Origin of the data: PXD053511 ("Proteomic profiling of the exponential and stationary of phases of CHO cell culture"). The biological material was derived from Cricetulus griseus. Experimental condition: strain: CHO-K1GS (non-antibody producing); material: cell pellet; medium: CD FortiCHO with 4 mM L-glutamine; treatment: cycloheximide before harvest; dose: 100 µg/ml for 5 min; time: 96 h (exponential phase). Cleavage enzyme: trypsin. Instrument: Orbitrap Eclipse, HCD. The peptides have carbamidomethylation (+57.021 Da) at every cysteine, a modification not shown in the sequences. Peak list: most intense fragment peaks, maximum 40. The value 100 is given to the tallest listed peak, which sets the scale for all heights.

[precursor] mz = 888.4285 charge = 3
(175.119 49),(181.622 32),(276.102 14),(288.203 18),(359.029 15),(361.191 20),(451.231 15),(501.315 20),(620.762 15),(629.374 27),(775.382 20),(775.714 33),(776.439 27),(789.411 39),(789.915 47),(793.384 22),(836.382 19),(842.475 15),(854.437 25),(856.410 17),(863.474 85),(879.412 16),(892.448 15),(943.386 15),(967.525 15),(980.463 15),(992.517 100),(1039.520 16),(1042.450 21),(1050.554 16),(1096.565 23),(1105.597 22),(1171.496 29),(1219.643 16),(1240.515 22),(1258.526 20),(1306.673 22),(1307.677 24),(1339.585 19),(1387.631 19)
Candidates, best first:
  TEDTLHMDVESVSNLESFQNVLR - 0.99
PTMs: none
Chemical formula: C112H179N31O42S
Theoretical neutral mass: 2662.2545 Da
Precursor mass error: +3.5 ppm
Share of listed intensity explained: 56%
Cleavages seen: 14 of 22
Measured neutral mass: 2662.264 Da
Order taken from the database: T1-D8, N20-V21
Fragment ions: 992.517 is y8; 863.474 is y7; 175.119 is y1; 1171.496 is b10; 776.439 is y6; 629.374 is y5; 1307.677 is y11 iso1; 1306.673 is y11; 1105.597 is y9; 1240.515 is b11-H2O; 1042.450 is b9; 501.315 is y4; 1258.526 is b11; 836.382 is b15++; 1339.585 is b12-H2O; 288.203 is y2; 1219.643 is y10; 620.762 is b11-H2O++; 943.386 is b8